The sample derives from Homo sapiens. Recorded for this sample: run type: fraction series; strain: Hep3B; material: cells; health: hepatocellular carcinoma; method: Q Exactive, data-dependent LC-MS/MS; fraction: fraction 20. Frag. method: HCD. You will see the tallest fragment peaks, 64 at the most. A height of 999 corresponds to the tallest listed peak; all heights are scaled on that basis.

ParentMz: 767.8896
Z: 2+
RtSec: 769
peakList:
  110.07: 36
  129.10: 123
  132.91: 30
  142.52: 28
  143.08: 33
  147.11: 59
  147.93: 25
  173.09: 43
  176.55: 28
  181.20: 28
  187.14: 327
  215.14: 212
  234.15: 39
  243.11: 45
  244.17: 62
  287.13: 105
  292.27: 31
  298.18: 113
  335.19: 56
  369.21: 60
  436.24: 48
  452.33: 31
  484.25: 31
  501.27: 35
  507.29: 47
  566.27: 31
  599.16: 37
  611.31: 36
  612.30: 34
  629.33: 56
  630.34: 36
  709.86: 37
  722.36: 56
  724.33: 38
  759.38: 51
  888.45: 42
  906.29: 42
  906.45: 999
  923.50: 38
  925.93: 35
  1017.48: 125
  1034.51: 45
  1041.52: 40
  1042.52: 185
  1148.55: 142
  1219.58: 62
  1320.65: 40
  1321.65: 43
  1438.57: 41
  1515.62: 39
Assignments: 906.45 = y9, 187.14 = a2, 215.14 = b2, 1148.55 = y11, 1017.48 = y10-NH3, 129.10 = y1-H2O, 298.18 = b3-H2O, 287.13 = internal TAN, 1219.58 = y12, 369.21 = b4-H2O, 147.11 = y1, 335.19 = y3, 629.33 = b6, 722.36 = y7, 759.38 = parent-NH3++, 436.24 = y4, 507.29 = y5, 243.11 = internal NQ, 1034.51 = y10, 1321.65 = y13 13C, 173.09 = internal TA, 888.45 = y9-H2O, 1320.65 = y13, 234.15 = y2, 611.31 = b6-H2O, 501.27 = b5, 612.30 = b6-NH3, 566.27 = y11-NH3++, 484.25 = b5-NH3
Likeliest peptide: TLTANQPSSQATTSK 99%
Chemical formula: C62H107N19O26; Calculated mass: 1533.7635 Da; Intensity explained: 78%; Bond coverage: 11 of 14; Protein: Gamma-tubulin complex component 3 (TUBGCP3, Q96CW5); Location: 206-220; Protein's organism: Homo sapiens